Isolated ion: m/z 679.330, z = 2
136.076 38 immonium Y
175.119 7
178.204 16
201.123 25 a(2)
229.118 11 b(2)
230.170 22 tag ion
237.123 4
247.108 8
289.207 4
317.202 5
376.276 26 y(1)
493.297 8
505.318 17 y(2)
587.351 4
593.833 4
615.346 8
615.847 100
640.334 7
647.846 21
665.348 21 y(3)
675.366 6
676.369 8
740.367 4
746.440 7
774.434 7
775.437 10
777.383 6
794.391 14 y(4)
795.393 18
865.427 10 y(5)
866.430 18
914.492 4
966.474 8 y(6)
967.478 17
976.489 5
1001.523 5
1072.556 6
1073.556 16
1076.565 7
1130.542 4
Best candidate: DLYTAEC(+57.02)EK(+229.16) (0.99)
Mods: carbamidomethylation on C7 and a TMT 6/10/11-plex tag on K9
Calculated mass: 1356.6434 Da
Protein: Microtubule-associated tumor suppressor 1 homolog (Mtus1, Q5HZI1)
Taxon: Mus musculus
Measured neutral mass: 1356.645 Da
Residues whose order the peaks leave open: D1-L2

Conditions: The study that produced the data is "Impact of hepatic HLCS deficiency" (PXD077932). The sample derives from Mus musculus. Sample conditions: run type: fraction series; material: liver; genotype: Hlcs floxed; time: 24 h fasted; tmt mix: eGFP-injected control and iCre-injected Hlcs liver knockout; fraction: 14. Digestion was done with trypsin. Mass spectrometer Orbitrap Fusion Lumos, fragmentation HCD.